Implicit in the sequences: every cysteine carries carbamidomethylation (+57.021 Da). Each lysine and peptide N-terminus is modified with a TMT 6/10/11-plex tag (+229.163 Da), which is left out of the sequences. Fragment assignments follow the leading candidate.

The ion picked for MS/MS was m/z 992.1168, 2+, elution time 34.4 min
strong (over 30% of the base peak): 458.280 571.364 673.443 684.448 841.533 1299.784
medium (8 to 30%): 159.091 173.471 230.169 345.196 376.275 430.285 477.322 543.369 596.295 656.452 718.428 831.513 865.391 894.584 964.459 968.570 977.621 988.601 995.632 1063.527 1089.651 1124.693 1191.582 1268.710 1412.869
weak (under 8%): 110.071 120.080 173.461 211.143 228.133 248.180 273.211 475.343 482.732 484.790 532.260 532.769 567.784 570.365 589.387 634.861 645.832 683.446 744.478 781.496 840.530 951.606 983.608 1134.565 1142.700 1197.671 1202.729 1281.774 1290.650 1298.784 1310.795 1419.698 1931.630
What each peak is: {"y1": 376.275, "y2": 477.322, "y4": 673.443, "y5": 744.478, "y6": 841.533, "y7": 988.601, "y8": 1089.651, "y9": 1202.729, "y10": 1299.784, "y11": 1412.869, "b1": 345.196, "b2": 458.280, "b3": 571.364, "b4": 684.448, "b5": 781.496, "b6": 894.584, "b7": 995.632, "b8": 1142.700, "b10": 1310.795, "y10-H2O": 1281.774, "b7-H2O": 977.621, "b8-H2O": 1124.693, "a2": 430.285, "a3": 543.369, "a4": 656.452, "parent-NH3 2+": 983.608, "internal LP": 211.143, "Imm-F": 120.080, "tag ion": 230.169}
Putative peptide: DLILPLTFPAPVTK (0.99)
Mods: only the fixed ones
Elemental formula: C90[13C]8H161N17[15N]2O23
Monoisotopic mass: 1982.2222 Da
Error: -1.6 ppm
Cleavages seen: 12 of 13
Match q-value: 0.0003
Neutral mass: 1982.219 Da
Order not shown by the fragments: P11-V12

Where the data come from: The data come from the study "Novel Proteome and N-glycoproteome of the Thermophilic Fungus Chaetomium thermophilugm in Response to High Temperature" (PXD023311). Sample: Thermochaetoides thermophila. Recorded for this sample: strain: CGMCC 3.17990; material: mycelium; medium: CCM medium; time: 3 days growth; temperature: 30, 50 and 55 °C mixed in one TMT set; fraction: 7. enzyme=trypsin. MS instrument: Q Exactive Plus | fragmentation: HCD.